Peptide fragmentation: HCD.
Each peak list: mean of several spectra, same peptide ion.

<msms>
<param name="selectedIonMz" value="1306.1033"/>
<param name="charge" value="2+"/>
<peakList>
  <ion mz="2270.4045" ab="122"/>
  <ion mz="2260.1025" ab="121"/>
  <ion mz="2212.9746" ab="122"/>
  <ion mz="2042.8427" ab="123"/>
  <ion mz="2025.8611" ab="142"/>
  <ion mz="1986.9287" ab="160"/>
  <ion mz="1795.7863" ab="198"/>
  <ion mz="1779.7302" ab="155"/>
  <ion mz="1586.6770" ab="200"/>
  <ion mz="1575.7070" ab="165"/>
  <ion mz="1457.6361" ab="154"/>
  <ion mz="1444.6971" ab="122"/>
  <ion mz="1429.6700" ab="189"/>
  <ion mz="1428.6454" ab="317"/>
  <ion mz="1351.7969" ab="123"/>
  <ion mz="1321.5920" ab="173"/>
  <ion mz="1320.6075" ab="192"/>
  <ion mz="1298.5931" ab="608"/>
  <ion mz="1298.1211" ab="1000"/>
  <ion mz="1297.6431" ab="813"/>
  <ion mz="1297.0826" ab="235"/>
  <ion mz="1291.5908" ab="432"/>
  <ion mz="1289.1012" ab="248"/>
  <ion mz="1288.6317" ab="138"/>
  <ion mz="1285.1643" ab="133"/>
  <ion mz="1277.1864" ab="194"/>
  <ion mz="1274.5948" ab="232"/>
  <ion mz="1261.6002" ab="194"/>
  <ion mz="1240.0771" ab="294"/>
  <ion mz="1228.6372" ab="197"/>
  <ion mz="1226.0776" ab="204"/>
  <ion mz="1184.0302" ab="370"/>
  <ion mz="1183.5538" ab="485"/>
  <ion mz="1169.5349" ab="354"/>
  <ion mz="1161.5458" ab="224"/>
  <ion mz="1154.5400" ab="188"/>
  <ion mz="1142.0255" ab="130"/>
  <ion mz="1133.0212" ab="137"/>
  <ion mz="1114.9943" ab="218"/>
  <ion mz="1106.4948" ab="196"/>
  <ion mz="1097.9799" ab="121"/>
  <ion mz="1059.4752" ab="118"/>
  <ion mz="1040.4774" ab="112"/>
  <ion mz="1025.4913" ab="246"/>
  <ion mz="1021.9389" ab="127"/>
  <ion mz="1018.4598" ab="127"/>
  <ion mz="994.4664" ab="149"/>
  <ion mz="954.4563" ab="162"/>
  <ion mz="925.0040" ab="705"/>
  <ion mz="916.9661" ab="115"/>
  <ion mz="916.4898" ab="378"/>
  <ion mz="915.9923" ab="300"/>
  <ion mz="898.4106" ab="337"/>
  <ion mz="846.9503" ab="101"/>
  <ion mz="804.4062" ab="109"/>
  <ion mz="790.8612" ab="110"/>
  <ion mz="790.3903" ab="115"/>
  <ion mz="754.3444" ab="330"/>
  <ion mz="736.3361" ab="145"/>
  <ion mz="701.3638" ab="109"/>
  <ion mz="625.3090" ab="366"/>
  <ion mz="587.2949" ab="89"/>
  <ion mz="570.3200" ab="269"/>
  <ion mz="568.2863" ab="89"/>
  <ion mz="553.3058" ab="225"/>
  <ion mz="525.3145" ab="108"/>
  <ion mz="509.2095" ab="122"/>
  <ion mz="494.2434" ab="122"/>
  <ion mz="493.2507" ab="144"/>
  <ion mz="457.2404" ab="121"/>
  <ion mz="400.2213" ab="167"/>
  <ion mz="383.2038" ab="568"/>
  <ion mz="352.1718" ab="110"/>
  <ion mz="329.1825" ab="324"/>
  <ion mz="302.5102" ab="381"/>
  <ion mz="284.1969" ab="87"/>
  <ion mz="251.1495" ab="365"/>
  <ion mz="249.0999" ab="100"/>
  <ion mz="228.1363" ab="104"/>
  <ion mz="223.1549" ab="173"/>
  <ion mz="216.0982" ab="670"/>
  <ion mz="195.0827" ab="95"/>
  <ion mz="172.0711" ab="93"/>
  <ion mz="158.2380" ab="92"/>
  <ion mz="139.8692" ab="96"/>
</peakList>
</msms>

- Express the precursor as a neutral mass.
  From (m/z − 1.00728) × 2 we get 2610.192 Da.

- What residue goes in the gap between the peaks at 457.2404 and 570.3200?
  Between the peaks lies a gap of 113.0796, matching leucine or isoleucine (L/I), for which the residue mass is 113.0841.

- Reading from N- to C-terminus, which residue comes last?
  The residue is asparagine (N).

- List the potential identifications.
  1) TNLAGLMDGYFHHEASIEGGQHLN 99%

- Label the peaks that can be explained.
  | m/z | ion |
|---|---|
| 383.2038 | y3 |
| 568.2863 | y5 |
| 625.3090 | y6 |
| 754.3444 | y7 |
| 954.4563 | y9 |
| 1025.4913 | y10 |
| 1154.5400 | y11 |
| 1291.5908 | y12 |
| 1428.6454 | y13 |
| 1575.7070 | y14 |
| 1795.7863 | y16 |
| 898.4106 | y16++ |
| 1106.4948 | y20++ |
| 1142.0255 | y21++ |
| 216.0982 | b2 |
| 329.1825 | b3 |
| 400.2213 | b4 |
| 457.2404 | b5 |
| 570.3200 | b6 |
| 701.3638 | b7 |
| 1183.5538 | b11 |
| 1320.6075 | b12 |
| 1457.6361 | b13 |
| 1586.6770 | b14 |
| 1986.9287 | b18 |
| 1114.9943 | b21++ |
| 1240.0771 | b23++ |
| 228.1363 | y2-H2O |
| 493.2507 | y4-H2O |
| 494.2434 | y4-NH3 |
| 736.3361 | y7-H2O |
| 1274.5948 | y12-NH3 |
| 1097.9799 | y20-NH3++ |
| 1133.0212 | y21-H2O++ |
| 553.3058 | b6-NH3 |
| 1018.4598 | b10-H2O |
| 2025.8611 | b19-H2O |
| 1429.6700 | a13 |
| 1297.0826 | parent-H2O++ |
| 223.1549 | internal-HL-CO |
| 251.1495 | internal-HL |
| 1321.5920 | b12 isotope |

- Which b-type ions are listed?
  b2, b3, b4, b5, b6, b7, b11, b12, b13, b14, b18, b21 and b23.

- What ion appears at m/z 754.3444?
  Ion: y7. m/z: 754.3444. Corresponds to the last 7 residues (EGGQHLN), charge 1+.

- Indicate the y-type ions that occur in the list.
  y3, y5, y6, y7, y9, y10, y11, y12, y13, y14, y16, y20 and y21.